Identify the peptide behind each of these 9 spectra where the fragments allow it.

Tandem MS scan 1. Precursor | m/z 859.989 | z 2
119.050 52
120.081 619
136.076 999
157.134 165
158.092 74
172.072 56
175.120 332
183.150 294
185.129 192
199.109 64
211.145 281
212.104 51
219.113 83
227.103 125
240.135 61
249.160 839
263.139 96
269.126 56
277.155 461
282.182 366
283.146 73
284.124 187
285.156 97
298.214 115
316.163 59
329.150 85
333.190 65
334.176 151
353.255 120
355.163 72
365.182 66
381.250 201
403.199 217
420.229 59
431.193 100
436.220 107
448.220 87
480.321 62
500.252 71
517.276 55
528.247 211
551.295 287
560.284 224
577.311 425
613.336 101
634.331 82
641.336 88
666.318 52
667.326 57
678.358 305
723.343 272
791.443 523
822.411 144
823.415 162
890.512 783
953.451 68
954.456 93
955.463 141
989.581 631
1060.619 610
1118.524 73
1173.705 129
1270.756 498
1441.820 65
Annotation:
y1	175.120
y5	577.311
y6	678.358
y7	791.443
y8	890.512
y9	989.581
y10	1060.619
y11	1173.705
y12	1270.756
y14	1441.820
b2	277.155
b3	334.176
b4	448.220
y1-NH3	158.092
y5-NH3	560.284
b3-H2O	316.163
b4-NH3	431.193
b5-NH3	528.247
b6-NH3	641.336
a2	249.160
int. LA-CO	157.134
int. GN	172.072
int. PL-CO	183.150
int. LA	185.129
int. TP	199.109
int. PL	211.145
int. NP	212.104
int. GNP	269.126
int. PLA	282.182
int. LGN	285.156
int. PLAV	381.250
int. PASF	403.199
int. PLAVV	480.321
Imm-F	120.081
Imm-Y	136.076
Rank 1: YLGNPLAVVLTPASFR at M+1 (prob. 0.99)
Intensity explained: 77% | Taxon: Neurospora crassa | Neutral mass: 1717.963 Da (M+1 peak)

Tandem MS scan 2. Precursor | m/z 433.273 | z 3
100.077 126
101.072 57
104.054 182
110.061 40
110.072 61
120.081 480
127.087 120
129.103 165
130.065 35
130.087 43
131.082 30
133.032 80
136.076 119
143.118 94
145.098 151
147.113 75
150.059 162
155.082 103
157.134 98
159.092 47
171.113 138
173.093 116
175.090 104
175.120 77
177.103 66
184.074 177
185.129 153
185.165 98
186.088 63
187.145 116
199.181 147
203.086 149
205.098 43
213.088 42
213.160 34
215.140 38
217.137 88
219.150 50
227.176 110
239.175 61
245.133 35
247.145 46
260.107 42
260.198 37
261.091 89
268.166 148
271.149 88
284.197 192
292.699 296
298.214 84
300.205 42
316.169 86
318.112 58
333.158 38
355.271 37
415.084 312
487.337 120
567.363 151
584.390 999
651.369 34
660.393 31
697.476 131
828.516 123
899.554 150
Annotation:
y1	175.120
y4	487.337
y5	584.390
y5²⁺	292.699
y6	697.476
y7	828.516
y8	899.554
b2	173.093
y2-NH3	300.205
y5-NH3	567.363
b2-H2O	155.082
b3-H2O	268.166
a2	145.098
int. LLA	298.214
int. LAM	316.169
Imm-M	104.054
Rank 1: ATLLAMIPGLK[Methyl]R (prob. 0.90)
Intensity explained: 39% | Taxon: Neurospora crassa | Neutral mass: 1296.797 Da

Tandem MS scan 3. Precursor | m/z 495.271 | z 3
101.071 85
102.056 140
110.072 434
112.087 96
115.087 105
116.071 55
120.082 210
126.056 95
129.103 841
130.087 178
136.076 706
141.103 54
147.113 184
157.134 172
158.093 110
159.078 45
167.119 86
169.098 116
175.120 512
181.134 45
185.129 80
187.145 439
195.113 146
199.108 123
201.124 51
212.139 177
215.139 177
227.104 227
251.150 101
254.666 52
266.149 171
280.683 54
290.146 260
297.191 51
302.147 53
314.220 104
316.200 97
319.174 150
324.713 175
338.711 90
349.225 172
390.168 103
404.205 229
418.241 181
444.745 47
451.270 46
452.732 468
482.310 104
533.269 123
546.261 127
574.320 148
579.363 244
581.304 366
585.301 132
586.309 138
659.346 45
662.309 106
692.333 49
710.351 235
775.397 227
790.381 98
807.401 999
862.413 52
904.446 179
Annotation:
y1	175.120
y3	319.174
y4	418.241
y5	581.304
y6	710.351
y7	807.401
y7²⁺	404.205
y8	904.446
y8²⁺	452.732
y11²⁺	585.301
b3	314.220
b5²⁺	254.666
b6	579.363
b7²⁺	338.711
y1-NH3	158.093
y3-NH3	302.147
y6-H2O	692.333
y7-NH3	790.381
b2-NH3	169.098
b3-NH3	297.191
b11-NH3²⁺	574.320
int. PP-CO	167.119
int. PP	195.113
int. PE-CO	199.108
int. PE	227.104
int. PPA	266.149
int. PEY	390.168
int. PEYVG	546.261
Imm-E	102.056
Imm-R-NH3	112.087
Imm-Y	136.076
Rank 1: KGKPPAPPEYVGSR at M+1 (prob. 0.99)
Intensity explained: 56% | Taxon: Neurospora crassa | Neutral mass: 1482.791 Da (M+1 peak)

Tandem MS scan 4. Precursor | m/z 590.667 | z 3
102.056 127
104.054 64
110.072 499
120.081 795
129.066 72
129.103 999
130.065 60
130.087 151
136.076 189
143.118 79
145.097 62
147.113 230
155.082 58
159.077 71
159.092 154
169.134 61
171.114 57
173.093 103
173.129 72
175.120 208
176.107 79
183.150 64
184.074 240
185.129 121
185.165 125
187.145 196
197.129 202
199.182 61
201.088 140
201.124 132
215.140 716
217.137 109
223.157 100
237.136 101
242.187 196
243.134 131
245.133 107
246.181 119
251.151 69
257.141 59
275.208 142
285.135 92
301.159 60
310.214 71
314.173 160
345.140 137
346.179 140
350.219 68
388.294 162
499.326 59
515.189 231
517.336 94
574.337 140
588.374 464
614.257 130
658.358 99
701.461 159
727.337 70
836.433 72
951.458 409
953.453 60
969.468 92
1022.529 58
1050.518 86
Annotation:
y1	147.113
y2	275.208
y3	388.294
y4	517.336
y5	588.374
y6	701.461
b2	243.134
b8	969.468
y1-H2O	129.103
y1-NH3	130.087
y4-H2O	499.326
b5-H2O	574.337
b7-H2O	836.433
b8-H2O	951.458
b9-H2O	1050.518
a1	102.056
a2	215.140
int. AE-CO	173.093
int. IA	185.129
int. AE	201.088
int. VH	237.136
int. LK	242.187
int. HF-CO	257.141
int. HF	285.135
int. IAE	314.173
int. LVH	350.219
int. HFDD	515.189
Imm-H	110.072
Imm-F	120.081
Rank 1: ELLVHFDDVIAELKK at M+1 (prob. 0.99)
Intensity explained: 65% | Neutral mass: 1768.979 Da (M+1 peak)

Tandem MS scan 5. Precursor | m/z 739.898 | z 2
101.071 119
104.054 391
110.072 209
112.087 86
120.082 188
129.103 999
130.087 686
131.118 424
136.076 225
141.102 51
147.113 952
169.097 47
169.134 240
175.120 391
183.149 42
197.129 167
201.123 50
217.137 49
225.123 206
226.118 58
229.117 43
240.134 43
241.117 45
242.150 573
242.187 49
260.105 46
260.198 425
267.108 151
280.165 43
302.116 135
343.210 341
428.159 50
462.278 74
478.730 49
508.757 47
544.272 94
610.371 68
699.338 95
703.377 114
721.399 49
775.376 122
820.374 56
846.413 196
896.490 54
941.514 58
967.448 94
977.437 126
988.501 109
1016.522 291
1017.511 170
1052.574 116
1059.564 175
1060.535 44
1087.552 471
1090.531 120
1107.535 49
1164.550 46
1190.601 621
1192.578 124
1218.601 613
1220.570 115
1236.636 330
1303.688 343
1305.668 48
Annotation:
y1	147.113
y2	260.198
y4	462.278
y11	1236.636
b2	242.150
b6	703.377
b9	1016.522
b9²⁺	508.757
b10	1087.552
b10²⁺	544.272
b11	1218.601
y1-H2O	129.103
y1-NH3	130.087
y2-H2O	242.187
b2-NH3	225.123
a10	1059.564
a11	1190.601
Imm-Q	101.071
Imm-M	104.054
Imm-R-NH3	112.087
Imm-F	120.082
Rank 1: LQFSARPSEAMIK at M+1 (prob. 0.98)
Intensity explained: 60% | Taxon: Neurospora crassa | Neutral mass: 1477.781 Da (M+1 peak)

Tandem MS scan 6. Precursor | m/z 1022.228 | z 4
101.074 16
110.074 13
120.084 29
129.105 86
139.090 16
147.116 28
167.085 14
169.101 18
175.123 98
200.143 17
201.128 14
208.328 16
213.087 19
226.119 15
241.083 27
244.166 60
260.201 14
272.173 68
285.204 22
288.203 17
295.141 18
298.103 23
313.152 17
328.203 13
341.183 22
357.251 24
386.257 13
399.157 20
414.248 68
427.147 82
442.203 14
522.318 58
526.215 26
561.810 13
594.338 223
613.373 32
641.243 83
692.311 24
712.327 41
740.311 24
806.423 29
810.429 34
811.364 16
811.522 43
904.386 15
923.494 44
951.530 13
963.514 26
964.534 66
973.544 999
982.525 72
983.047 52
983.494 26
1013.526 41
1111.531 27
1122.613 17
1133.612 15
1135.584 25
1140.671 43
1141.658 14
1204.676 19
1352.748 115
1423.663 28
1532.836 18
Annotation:
y1	175.123
y2	288.203
y4	522.318
y7	810.429
y10	1111.531
y13	1423.663
y13²⁺	712.327
b2	200.143
b3	328.203
Imm-H	110.074
Rank 1: AKQGTES[Phospho]PALATSSTPDKPASLAAGNEPSQEGDSSNPHIR at M+2 (prob. 0.20); or AKQGTESPALATSST[Phospho]PDKPASLAAGNEPSQEGDSSNPHIR at M+2 (prob. 0.15); or AKQGTESPALATSSTPDKPAS[Phospho]LAAGNEPSQEGDSSNPHIR at M+2 (prob. 0.05); or AKQGTESPALATSS[Phospho]TPDKPASLAAGNEPSQEGDSSNPHIR at M+2 (prob. 0.05)
The fragments leave the site open.
Neutral mass: 4084.883 Da (M+2 peak)

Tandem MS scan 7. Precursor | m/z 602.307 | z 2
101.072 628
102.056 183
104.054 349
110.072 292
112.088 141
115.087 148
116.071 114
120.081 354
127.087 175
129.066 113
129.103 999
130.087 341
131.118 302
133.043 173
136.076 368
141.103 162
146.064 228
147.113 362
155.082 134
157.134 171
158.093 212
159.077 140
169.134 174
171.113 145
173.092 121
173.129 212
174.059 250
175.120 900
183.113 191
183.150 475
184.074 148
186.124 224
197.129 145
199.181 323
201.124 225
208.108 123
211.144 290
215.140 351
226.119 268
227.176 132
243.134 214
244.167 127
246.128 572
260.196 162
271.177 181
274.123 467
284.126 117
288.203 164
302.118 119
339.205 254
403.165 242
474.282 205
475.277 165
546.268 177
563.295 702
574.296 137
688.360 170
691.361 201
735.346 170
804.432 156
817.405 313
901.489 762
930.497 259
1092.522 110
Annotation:
y1	175.120
y6	688.360
y7	817.405
y8	930.497
b2	274.123
y1-NH3	158.093
a2	246.128
Imm-E	102.056
Imm-R-NH3	112.088
Imm-C(cam)	133.043
Rank 1: LC[Carbamidomethyl]IEVSPE[Methyl]SR (prob. 0.35)
Neutral mass: 1202.599 Da

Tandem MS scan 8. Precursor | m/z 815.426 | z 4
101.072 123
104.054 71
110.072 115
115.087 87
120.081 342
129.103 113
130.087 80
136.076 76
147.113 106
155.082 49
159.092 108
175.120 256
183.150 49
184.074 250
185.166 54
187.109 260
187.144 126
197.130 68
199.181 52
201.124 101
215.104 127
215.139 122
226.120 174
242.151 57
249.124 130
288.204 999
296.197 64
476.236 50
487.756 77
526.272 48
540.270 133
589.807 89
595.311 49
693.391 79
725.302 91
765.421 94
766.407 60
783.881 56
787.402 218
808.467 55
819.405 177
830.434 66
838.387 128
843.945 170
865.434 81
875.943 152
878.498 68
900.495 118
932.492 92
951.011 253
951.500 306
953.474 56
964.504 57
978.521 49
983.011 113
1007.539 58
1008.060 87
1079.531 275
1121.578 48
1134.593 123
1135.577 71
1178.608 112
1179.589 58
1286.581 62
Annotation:
y1	175.120
y2	288.204
y10	1134.593
y13²⁺	783.881
y14²⁺	819.405
y15²⁺	875.943
y16²⁺	932.492
y17²⁺	983.011
b2	215.104
b6	725.302
b7	838.387
b8²⁺	476.236
b9	1079.531
b9²⁺	540.270
b10	1178.608
b10²⁺	589.807
y14-CH4SO²⁺	787.402
y15-CH4SO²⁺	843.945
y16-CH4SO²⁺	900.495
y17-CH4SO²⁺	951.011
a2	187.109
int. LT-CO	187.144
int. LT-H2O	197.130
int. IS	201.124
int. LT	215.139
int. LQ	242.151
Imm-Q	101.072
Imm-M	104.054
Imm-H	110.072
Imm-F	120.081
Rank 1: DVMQNHLLQVLTLLAM[Oxidation]ERPISFSAEDIR at M+3 (prob. 0.99)
Intensity explained: 64% | Taxon: Neurospora crassa | Neutral mass: 3257.675 Da (M+3 peak)

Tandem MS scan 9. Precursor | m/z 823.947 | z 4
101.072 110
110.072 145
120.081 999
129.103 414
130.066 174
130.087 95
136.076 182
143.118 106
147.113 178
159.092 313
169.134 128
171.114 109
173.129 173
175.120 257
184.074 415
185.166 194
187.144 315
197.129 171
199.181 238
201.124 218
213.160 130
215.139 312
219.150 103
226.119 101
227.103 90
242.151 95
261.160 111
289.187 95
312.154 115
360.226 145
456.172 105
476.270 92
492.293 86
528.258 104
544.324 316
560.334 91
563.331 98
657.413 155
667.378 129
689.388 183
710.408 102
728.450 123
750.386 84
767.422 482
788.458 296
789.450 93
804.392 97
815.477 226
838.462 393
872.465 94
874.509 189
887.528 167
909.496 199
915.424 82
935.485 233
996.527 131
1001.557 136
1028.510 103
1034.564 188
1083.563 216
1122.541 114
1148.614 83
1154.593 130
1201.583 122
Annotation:
y1	147.113
y3	289.187
y4	360.226
y6	560.334
y7	689.388
y8	788.458
y9	887.528
b2	215.139
b8	874.509
y1-H2O	129.103
y1-NH3	130.087
y2-NH3	201.124
b2-H2O	197.129
b19-NH3²⁺	1028.510
a2	187.144
int. VAA	242.151
Imm-F	120.081
Rank 1: TLVGEFKVPVDLKDEDGETALFVVETVAAAK at M+2 (prob. 0.90)
Intensity explained: 35% | Taxon: Neurospora crassa | Neutral mass: 3291.759 Da (M+2 peak)

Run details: The sample material stems from Neurospora crassa. Proteins were proteolysed with trypsin. Instrument used: Q Exactive.